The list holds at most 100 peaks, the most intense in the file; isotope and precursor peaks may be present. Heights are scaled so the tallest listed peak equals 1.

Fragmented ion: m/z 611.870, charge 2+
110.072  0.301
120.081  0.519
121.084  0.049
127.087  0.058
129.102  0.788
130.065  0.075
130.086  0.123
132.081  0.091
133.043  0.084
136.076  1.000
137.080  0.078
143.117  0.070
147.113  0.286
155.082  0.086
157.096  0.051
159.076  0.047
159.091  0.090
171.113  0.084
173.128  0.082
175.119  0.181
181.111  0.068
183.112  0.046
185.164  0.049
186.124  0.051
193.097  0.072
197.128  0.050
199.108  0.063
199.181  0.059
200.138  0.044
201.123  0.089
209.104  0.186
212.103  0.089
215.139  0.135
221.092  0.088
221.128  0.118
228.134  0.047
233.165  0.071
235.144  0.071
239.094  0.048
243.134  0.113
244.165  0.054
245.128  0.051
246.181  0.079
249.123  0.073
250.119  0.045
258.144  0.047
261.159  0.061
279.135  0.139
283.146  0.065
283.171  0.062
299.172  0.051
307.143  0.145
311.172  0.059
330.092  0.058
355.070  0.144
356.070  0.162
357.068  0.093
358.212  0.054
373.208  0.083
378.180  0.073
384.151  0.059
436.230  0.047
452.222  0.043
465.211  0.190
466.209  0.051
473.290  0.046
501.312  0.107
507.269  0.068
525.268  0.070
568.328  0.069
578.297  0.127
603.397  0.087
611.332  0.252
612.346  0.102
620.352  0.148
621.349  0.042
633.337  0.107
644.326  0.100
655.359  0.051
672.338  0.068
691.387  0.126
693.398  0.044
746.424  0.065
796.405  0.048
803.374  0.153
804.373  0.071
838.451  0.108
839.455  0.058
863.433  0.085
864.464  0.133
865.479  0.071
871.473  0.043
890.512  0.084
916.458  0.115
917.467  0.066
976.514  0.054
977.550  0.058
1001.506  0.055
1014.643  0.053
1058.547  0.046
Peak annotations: 147.113 (y1 +K); 246.181 (y2 +V); 603.397 (y5 +PFI); 1014.643 (y9); 209.104 (b2 +HA); 436.230 (b4 +NL); 507.269 (b5 +A); 620.352 (b6 +L); 864.464 (b8 +PF); 977.550 (b9 +I); 129.102 (y1-H2O); 130.086 (y1-NH3); 245.128 (b5-H2O(2+)); 181.111 (a2); 299.172 (ANL internal); 358.212 (LPF internal); 110.072 (Imm-H); 120.081 (Imm-F); 121.084 (Imm-F iso1)
ID: HANLALPFIVK
Posterior probability: 99%
Chemical formula: C59H95N15O13
Calculated monoisotopic mass: 1221.7234 Da
Intensity explained: 30%
From protein: Protein takeout (GEV33_002717, A0A8J6LP58)
Position in protein: 389-399

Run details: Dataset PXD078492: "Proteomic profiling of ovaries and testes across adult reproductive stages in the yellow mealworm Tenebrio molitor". Taxon: Tenebrio molitor. The study profiles the proteomes of adult yellow mealworm gonads to follow reproductive ageing. Ovaries and testes were taken from one eclosion cohort at 1, 20 and 50 days after eclosion: newly emerged adults, peak oviposition and post-peak. Conditions of this sample: material: ovary; time: 1 days post-eclosion. The protease here was trypsin. Fragmentation: HCD; instrument: Q Exactive HF.